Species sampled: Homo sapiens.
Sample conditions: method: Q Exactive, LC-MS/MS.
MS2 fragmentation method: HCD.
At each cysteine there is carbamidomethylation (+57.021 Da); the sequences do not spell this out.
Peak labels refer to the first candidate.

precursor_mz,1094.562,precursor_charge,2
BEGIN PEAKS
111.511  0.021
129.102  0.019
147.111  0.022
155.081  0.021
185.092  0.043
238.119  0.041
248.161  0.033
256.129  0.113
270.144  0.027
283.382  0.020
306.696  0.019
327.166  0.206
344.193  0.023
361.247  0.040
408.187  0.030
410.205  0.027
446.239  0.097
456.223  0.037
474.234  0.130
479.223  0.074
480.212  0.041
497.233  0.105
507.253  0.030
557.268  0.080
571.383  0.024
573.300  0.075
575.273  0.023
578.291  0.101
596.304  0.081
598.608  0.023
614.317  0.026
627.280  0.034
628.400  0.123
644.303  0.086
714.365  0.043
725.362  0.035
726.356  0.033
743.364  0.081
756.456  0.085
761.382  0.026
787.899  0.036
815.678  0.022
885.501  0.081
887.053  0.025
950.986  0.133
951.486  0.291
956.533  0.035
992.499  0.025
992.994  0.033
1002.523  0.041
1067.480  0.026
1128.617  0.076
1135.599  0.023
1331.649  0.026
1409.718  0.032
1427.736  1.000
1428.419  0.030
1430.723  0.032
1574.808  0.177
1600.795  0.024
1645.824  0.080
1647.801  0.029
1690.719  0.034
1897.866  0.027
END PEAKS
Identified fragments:
1427.736	y14
951.486	y19(2+) iso1
327.166	int(PSAA)
1574.808	y15
950.986	y19(2+)
474.234	int(PSAAF)
628.400	y6
256.129	int(PSA)
756.456	y7
743.364	b8-18
596.304	b7-18
885.501	y8
1645.824	y16
1128.617	y11
185.092	int(PS)
714.365	y14(2+)
238.119	int(PSA-18)
361.247	y3
787.899	y15(2+)
956.533	y9
992.994	y20-17(2+)
248.161	y2
1409.718	y14-18
270.144	b3-18
614.317	b7
761.382	b8
992.499	y20-18(2+)
571.383	y5
147.111	y1
155.081	int(GP)
129.102	y1-18
Interpretation: VSTPSAAFPSDATAEQGPILTK [0.99]
Formula: C96H154N24O34 | Calculated monoisotopic mass: 2187.1059 Da | Intensity explained: 70% | Protein match: Interleukin enhancer-binding factor 3 (ILF3, Q12906) | Taxon: Homo sapiens | Observed mass: 2187.109 Da | Residues the ladder does not order: V1-T3, P4-A6, P9-D11, A12-T13, P18-I19